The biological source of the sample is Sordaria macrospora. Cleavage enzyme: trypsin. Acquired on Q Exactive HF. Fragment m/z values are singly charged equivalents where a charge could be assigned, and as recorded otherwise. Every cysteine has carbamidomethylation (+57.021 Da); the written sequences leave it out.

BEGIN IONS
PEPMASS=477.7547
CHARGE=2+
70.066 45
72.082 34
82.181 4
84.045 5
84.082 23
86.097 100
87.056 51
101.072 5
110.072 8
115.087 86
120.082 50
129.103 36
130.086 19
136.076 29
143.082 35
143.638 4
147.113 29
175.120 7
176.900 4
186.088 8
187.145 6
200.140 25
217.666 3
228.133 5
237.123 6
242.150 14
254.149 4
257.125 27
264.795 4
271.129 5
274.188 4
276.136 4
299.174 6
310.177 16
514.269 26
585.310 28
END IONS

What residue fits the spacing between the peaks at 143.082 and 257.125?
It works out to 114.043, which fits asparagine (N) (residue mass 114.043).

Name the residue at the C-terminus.
Lysine, symbol K.

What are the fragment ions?
147.113 = y1 +K | 310.177 = y2 +Y | 514.269 = y4 +GF | 585.310 = y5 +A | 143.082 = b2 +AA | 257.125 = b3 +N | 129.103 = y1-H2O | 130.086 = y1-NH3 | 115.087 = a2 | 186.088 = int AN | 200.140 = int NL-CO | 228.133 = int NL | 242.150 = int LAG | 276.136 = int AGF | 299.174 = int ANL | 84.082 = immonium K-NH3 | 86.097 = immonium L/I | 87.056 = immonium N | 120.082 = immonium F | 136.076 = immonium Y

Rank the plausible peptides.
AANLAGFYK
Certainty: secure

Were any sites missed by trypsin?
No site was missed.

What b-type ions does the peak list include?
b2 and b3.

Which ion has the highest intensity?
For m/z 86.097, the assignment is immonium L/I: the immonium ion of leucine or isoleucine.

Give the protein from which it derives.
DUF895 domain membrane protein (SMACR_09175, A0A8S8ZHD4), residues 421 to 429.